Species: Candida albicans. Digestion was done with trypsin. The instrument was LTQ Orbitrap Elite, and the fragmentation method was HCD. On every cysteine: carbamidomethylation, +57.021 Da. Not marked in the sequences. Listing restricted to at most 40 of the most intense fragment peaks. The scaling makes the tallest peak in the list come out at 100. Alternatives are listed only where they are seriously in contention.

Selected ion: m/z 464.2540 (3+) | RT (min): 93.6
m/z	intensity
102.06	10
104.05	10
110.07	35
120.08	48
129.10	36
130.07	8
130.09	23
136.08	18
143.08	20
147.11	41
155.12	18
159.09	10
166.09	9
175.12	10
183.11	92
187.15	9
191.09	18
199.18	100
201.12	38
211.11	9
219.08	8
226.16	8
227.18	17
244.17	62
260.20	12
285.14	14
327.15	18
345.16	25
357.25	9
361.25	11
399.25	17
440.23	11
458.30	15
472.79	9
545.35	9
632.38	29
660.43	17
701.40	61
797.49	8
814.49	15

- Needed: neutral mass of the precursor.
  The expression (m/z − 1.00728) × 3 evaluates to 1389.740 Da.

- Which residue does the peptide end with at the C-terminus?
  K = lysine.

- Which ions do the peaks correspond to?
  y1+ 147.11
y2+ 260.20
y3+ 361.25
y6+ 660.43
y7+ 797.49
y7++ 399.25
y8++ 472.79
y1-H2O+ 129.10
y1-NH3+ 130.09
b2-H2O+ 211.11
a1+ 102.06
a2+ 201.12
immonium M 104.05
immonium H 110.07
immonium F 120.08

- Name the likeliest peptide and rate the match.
  EVSMFHSVITLK
Conf.: very strong, 99%
Further peaks fit a co-eluting peptide: IIGWTLPK/2 at m/z 464.29, with b2+ 227.18, y2+ 244.17, y3+ 357.25, y4+ 458.30, y6+ 701.40, y7+ 814.49